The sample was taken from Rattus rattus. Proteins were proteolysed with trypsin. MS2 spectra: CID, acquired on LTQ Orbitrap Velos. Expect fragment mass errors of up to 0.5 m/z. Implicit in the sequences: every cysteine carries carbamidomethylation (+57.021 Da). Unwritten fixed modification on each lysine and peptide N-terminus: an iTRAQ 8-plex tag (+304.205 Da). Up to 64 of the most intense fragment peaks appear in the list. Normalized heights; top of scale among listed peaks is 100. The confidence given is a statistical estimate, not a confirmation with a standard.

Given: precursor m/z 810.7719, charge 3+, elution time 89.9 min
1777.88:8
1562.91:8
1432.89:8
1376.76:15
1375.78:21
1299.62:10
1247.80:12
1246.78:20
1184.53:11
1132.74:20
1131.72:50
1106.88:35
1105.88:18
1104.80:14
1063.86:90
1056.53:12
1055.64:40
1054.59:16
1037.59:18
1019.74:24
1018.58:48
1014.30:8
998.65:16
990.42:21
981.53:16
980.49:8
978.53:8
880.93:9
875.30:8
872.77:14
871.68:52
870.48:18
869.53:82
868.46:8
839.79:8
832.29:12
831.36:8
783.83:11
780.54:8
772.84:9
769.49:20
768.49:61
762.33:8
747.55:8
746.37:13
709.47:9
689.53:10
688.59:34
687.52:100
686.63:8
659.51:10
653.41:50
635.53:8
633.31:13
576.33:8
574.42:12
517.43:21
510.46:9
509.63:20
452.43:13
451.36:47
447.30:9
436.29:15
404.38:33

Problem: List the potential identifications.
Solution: VLGILAM[+15.9949]IDEGETDW[+15.9949]K
Estimated confidence: 0.90

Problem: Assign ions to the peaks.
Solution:
687.52: b4
869.53: y4
768.49: y3
871.68: b6
653.41: y2
1131.72: b8
1018.58: b7
451.36: y1
1055.64: y6
404.38: b1
1019.74: b7 iso1
990.42: b15^2+
517.43: b2
1375.78: b10
1246.78: b9
1132.74: b8 iso1
769.49: y3 iso1
870.48: y4 iso1
1037.59: y6-18
998.65: y5
981.53: y5-17 or b15-18^2+
1376.76: b10 iso1
452.43: y1 iso1
1056.53: y6 iso1
574.42: b3
832.29: b13^2+
1247.80: b9 iso1
1184.53: y7
659.51: a4
1299.62: y8
635.53: y2-18
1432.89: b11
780.54: y10^2+
1014.30: y15^2+
980.49: y5-18
1777.88: b14

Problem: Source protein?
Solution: inorganic diphosphatase (Ppa1, Q499R7, Rattus norvegicus), residues 182 to 197.

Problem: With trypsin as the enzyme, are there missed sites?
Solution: None were missed.